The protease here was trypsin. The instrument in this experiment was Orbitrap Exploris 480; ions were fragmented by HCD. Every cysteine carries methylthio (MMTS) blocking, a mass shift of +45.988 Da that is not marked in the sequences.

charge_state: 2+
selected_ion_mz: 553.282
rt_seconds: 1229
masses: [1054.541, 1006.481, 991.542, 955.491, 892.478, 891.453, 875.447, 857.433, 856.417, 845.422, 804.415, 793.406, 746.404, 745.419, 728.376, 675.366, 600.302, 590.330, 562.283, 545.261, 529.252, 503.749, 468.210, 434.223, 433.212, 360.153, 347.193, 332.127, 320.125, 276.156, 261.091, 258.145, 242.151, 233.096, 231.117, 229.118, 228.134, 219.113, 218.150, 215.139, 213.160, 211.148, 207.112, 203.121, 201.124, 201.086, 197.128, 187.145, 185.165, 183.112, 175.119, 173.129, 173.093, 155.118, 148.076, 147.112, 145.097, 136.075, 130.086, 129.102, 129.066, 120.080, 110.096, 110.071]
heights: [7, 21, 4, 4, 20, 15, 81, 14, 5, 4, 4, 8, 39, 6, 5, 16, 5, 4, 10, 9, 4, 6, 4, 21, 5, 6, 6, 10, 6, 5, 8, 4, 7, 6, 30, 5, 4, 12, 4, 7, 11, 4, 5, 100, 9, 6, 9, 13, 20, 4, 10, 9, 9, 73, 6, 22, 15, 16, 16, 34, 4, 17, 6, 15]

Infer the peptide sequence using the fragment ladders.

Neutral precursor mass: 1104.549 Da, from m/z 553.282 at charge 2+.

y series, reading in from the C-terminus, initial value water plus a proton (19.018):
y1 147.112: +128.094 = K
y2 276.156: +129.044 = E
y3 347.193: +71.037 = A
y4 434.223: +87.030 = S
y5 562.283: +128.060 = Q
y6 675.366: +113.083 = L/I
y7 746.404: +71.038 = A
y8 875.447: +129.043 = E
y9 1006.481: +131.034 = M
Gap between the last y ion and the whole peptide (MH+): 99.08 = V

b series, N-terminal end first, starting from the mass of a proton (1.007):
b2 231.117: +230.110 = possibly E + T, or M + V (order not shown)
b3 360.153: +129.036 = E

VMEALQSAEK, calculated mass 1104.549 Da, is the peptide that was matched. Telling L from I takes more than these masses.

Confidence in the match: almost certain, 99%
Peaks accounted for: 129.102 (y1-18), 130.086 (y1-17), 147.112 (y1), 173.093 (int(EA-28)), 201.086 (int(EA)), 203.121 (a2), 231.117 (b2), 233.096 (int(ME-28)), 242.151 (int(LQ)), 258.145 (y2-18), 261.091 (int(ME)), 276.156 (y2), 332.127 (int(MEA)), 347.193 (y3), 360.153 (b3), 434.223 (y4), 503.749 (y9(2+)), 545.261 (y5-17), 562.283 (y5), 675.366 (y6), 746.404 (y7), 857.433 (y8-18), 875.447 (y8), 1006.481 (y9)